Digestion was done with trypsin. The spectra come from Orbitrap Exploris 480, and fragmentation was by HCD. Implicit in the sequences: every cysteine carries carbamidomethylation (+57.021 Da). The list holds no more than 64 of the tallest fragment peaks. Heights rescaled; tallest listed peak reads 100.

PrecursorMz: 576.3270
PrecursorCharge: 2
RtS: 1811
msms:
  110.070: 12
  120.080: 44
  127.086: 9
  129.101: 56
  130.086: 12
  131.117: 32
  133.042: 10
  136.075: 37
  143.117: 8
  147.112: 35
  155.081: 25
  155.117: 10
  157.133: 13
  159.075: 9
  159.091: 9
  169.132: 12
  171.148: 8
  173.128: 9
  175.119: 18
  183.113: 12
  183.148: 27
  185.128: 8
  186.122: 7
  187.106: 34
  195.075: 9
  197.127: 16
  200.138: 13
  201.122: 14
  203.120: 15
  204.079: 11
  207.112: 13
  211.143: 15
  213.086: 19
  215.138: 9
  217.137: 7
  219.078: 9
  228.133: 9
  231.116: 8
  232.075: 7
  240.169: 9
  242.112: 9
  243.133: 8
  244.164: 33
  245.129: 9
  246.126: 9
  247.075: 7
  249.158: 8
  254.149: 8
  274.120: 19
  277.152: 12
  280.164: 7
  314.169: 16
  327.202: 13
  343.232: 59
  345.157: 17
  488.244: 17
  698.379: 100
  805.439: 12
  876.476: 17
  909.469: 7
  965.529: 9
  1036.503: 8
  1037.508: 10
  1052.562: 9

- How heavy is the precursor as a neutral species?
  Subtract 1.00728 from the m/z and multiply the result by 2: 1150.639 Da.

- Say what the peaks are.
  175.119 y1+, 488.244 y4+, 698.379 y6+, 965.529 y9+, 1052.562 y10+, 187.106 b2+

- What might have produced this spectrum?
  VSGPIPLPTDR
Posterior probability: 0.99

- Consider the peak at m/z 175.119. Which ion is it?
  The signal at m/z 175.119 is annotated y1+: the last residue (R), charge 1+.

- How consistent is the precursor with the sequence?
  From the calculated m/z, 576.3246, an error of +4.2 ppm follows.

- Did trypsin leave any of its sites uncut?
  None present.

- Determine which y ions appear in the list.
  y1, y4, y6, y9 and y10.